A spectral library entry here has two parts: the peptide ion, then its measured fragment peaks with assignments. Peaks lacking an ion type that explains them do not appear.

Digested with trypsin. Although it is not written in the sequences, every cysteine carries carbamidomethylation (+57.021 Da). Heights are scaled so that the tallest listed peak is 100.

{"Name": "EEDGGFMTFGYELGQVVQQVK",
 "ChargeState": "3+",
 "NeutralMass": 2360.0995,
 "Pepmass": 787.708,
 "peaks": [[186.088, 9, "int GQ"], [193.097, 16, "int GY-CO"], [221.092, 7, "int GY"], [228.134, 12, "int QV"], [231.097, 6, "a2"], [241.082, 10, "b2-H2O"], [246.181, 8, "y2"], [257.125, 7, "int QQ"], [293.113, 11, "int YE"], [299.172, 10, "int LGQ"], [350.133, 8, "int GYE"], [356.192, 14, "int VQQ"], [356.230, 9, "y3-H2O"], [357.214, 13, "y3-NH3"], [374.240, 17, "y3"], [413.130, 9, "b4-H2O"], [455.262, 8, "int QVVQ"], [470.152, 30, "b5-H2O"], [484.289, 15, "y4-H2O"], [485.273, 20, "y4-NH3"], [497.203, 7, "int FGYE"], [502.298, 32, "y4"], [601.367, 75, "y5"], [617.220, 21, "b6-H2O"], [635.230, 7, "b6"], [700.435, 44, "y6"], [748.254, 7, "b7-H2O"], [766.269, 8, "b7"], [811.466, 11, "y7-NH3"], [828.497, 22, "y7"], [849.303, 14, "b8-H2O"], [867.322, 10, "b8"], [868.489, 16, "y8-NH3"], [885.515, 100, "y8"], [998.600, 31, "y9"], [1053.391, 12, "b10-H2O"], [1071.410, 13, "b10"], [1127.644, 14, "y10"], [1347.736, 9, "y12"], [1363.510, 11, "b12"]]}
Certainty: very high, 99%